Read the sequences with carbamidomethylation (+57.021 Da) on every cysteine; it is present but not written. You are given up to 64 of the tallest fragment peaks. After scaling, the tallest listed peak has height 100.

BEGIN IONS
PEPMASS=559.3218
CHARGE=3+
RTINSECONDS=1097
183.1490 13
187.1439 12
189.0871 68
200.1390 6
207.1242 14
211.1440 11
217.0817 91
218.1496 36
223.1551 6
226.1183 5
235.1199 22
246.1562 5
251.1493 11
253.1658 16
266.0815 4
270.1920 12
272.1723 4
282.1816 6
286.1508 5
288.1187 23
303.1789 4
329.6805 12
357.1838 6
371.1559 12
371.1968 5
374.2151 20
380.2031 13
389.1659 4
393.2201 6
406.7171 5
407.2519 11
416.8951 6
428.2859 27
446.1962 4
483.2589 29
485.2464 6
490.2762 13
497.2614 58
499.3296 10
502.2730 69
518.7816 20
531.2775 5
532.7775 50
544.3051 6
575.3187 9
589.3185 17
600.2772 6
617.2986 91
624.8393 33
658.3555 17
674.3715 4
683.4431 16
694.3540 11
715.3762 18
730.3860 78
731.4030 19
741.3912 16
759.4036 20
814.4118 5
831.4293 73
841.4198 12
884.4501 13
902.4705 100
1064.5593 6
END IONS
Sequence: IRHHNTPHAIAPIAK, probability 0.99
Monoisotopic mass: 1674.9430 Da; Matched intensity: 32%; Cleavages seen: 10 of 14; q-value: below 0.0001; Source protein: Calpain-like cysteine peptidase (LMXM_31_2010, E9B2Y1); Location: 45-59; Precursor neutral mass: 1674.944 Da
Peak labels:
- y2 +AK, 218.15
- y4 +PI, 428.29
- y5 +A, 499.33
- y7 +AI, 683.44
- b2 +IR, 270.19
- b3 +H, 407.25
- b4 +H, 544.31
- b5 +N, 658.36
- b5^2, 329.68
- b6 +T, 759.40
- b6^2, 380.20
- b8^2 +PH, 497.26
- b9 +A, 1064.56
- b9^2, 532.78
- b10^2 +I, 589.32
- b11^2 +A, 624.84
- y2-H2O, 200.14
- b2-NH3, 253.17
- b6-H2O, 741.39
- b6-H2O^2, 371.20
- a6, 731.40
- internal-IAP, 282.18
- internal-PHAIA, 490.28
Another precursor seems to contribute: SEATLDQAQR (2+), giving b2 217.08, b3 288.12, y2 303.18, y3 374.22, b4 389.17, y4 502.27, y5 617.30, y6 730.39, y7 831.43, y8 902.47

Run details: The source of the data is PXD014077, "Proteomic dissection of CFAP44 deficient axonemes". Material from Leishmania mexicana MHOM/GT/2001/U1103 was analysed. Enzymatic digestion was performed using trypsin. The peptide ions were fragmented by HCD; the mass spectrometer was Q Exactive.